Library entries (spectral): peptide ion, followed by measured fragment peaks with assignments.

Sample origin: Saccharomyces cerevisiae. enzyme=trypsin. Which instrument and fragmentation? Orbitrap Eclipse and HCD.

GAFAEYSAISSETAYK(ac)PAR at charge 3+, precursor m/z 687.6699
• 157.134 <4>
• 171.150 <6>
• 174.161 <6>
• 175.119 <21> y1
• 181.561 <11>
• 181.571 <11>
• 183.150 <4>
• 191.118 <5> int AF-CO
• 199.145 <5>
• 199.181 <8>
• 201.088 <5> int AE
• 201.124 <17> int IS
• 217.083 <6> int SE
• 219.114 <9> int AF
• 229.119 <10>
• 231.113 <7>
• 272.161 <5> int SAI
• 276.135 <22> b3
• 284.198 <5>
• 304.131 <11> int YSA-H2O
• 315.041 <6>
• 322.141 <4> int YSA
• 326.183 <10> y3-NH3
• 338.693 <8> y5++
• 343.210 <66> y3
• 347.172 <10> b4
• 348.156 <9> int FAE
• 362.136 <5>
• 420.204 <4>
• 433.172 <7>
• 435.226 <5> int YSAI
• 451.185 <6> int AEYS
• 454.974 <6>
• 476.215 <9> b5
• 504.212 <5>
• 513.248 <5>
• 513.316 <46> y4
• 531.261 <9>
• 541.245 <9>
• 546.279 <6>
• 559.254 <17>
• 577.266 <19>
• 587.251 <14>
• 605.261 <16>
• 616.276 <7>
• 617.330 <7>
• 623.271 <7>
• 633.254 <8>
• 635.306 <6>
• 639.277 <6> b6
• 647.331 <7>
• 651.269 <7>
• 652.269 <8>
• 676.379 <100> y5
• 678.929 <7>
• 680.349 <4>
• 698.916 <5>
• 702.377 <11>
• 722.421 <4>
• 723.427 <5>
• 726.308 <5> b7
• 736.364 <12>
• 747.416 <49> y6
• 760.417 <5>
• 771.879 <7>
• 779.336 <7> b8-H2O
• 797.348 <6> b8
• 798.938 <5>
• 806.945 <15>
• 807.447 <42>
• 821.451 <5>
• 831.449 <9>
• 848.464 <60> y7
• 850.454 <17>
• 892.416 <5> b9-H2O
• 892.502 <7>
• 893.000 <10>
• 915.527 <5>
• 917.448 <12>
• 934.406 <7>
• 951.532 <4>
• 960.499 <7>
• 962.530 <12>
• 977.507 <17> y8
• 979.551 <7>
• 980.559 <9>
• 1008.548 <6>
• 1009.552 <6>
• 1046.528 <8> y9-H2O
• 1047.527 <17>
• 1064.539 <18> y9
• 1133.561 <16> y10-H2O
• 1145.602 <6>
• 1146.604 <17>
• 1151.571 <48> y10
• 1246.648 <5> y11-H2O
• 1264.661 <11> y11
• 1403.753 <4>
• 1404.729 <5>
• 1422.728 <5> y13
Est. probability: 99%